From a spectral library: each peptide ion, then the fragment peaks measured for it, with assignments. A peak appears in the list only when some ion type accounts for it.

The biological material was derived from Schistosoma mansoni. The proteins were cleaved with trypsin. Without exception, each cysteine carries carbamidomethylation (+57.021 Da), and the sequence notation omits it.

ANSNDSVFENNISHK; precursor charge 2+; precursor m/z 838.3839
120.081	263	imm. F
129.102	528	y1-H2O
130.086	245	y1-NH3
147.113	416	y1
158.092	205	a2
266.160	119	y2-H2O
284.171	335	y2
371.202	505	y3
598.332	173	y5
712.373	319	y6
841.413	322	y7
970.480	119	y8-H2O
988.482	999	y8
Conf.: 99%

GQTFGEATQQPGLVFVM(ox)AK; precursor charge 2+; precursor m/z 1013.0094
147.113	97	y1
169.061	102	b2-NH3
186.087	250	b2
218.150	112	y2
258.107	116	int(GEA)
268.165	151	int(PGL)
269.124	257	b3-H2O
287.134	198	b3
301.186	169	y3-CH4SO
334.139	105	int(FGE)
358.170	109	int(TQQ)
365.185	331	y3
367.233	238	int(PGLV)
394.176	150	int(FVM(ox))
400.255	142	y4-CH4SO
416.193	64	b4-H2O
417.174	65	b4-NH3
464.254	219	y4
514.302	274	int(PGLVF)
547.322	317	y5-CH4SO
602.253	73	b6-H2O
611.323	396	y5
646.392	163	y6-CH4SO
673.292	78	b7-H2O
710.389	160	y6
913.550	999	y9-CH4SO
977.550	799	y9
1088.581	196	y10-NH3
1334.702	98	y12
1341.751	74	y13-CH4SO
1405.757	66	y13
Conf.: 99%

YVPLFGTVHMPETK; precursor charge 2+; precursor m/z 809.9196
120.081	424	imm. F
129.102	367	y1-H2O
130.086	207	y1-NH3
136.076	935	imm. Y
147.113	281	y1
235.144	678	a2
248.160	433	y2
263.138	132	b2
358.211	122	int(PLF)
395.203	122	int(GTVH)
474.256	999	y4
605.297	326	y5
742.356	331	y6
841.428	154	y7
999.493	352	y9
1146.561	730	y10
1259.646	162	y11
1356.699	123	y12
Conf.: 99%

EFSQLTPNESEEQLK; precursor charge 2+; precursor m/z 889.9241
129.102	277	y1-H2O
130.086	97	y1-NH3
147.113	148	y1
249.123	261	a2
277.117	123	b2
341.145	118	int(PNE)
346.139	131	b3-H2O
363.165	109	int(FSQ)
474.195	114	b4-H2O
517.297	119	y4
646.342	82	y5
686.261	95	int(PNESEE)
733.380	95	y6
976.458	71	y8
1055.496	101	y9-H2O
1073.513	999	y9
1174.559	356	y10
1287.641	133	y11
Conf.: 99%

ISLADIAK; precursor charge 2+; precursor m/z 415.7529
60.045	21	imm. S
84.081	61	imm. K-NH3
86.097	999	imm. L/I
88.040	11	imm. D
129.102	93	y1-H2O
130.086	34	y1-NH3
147.113	66	y1
157.133	14	int(LA-CO)
173.128	193	a2
183.113	15	b2-H2O
185.128	18	int(LA)
200.139	15	y2-H2O
201.123	148	b2
229.118	14	int(DI)
300.155	94	int(LAD)
331.235	44	y3
385.245	14	b4
387.187	86	int(SLAD)
446.262	27	y4
517.297	39	y5
630.383	29	y6
717.414	52	y7
Conf.: 99%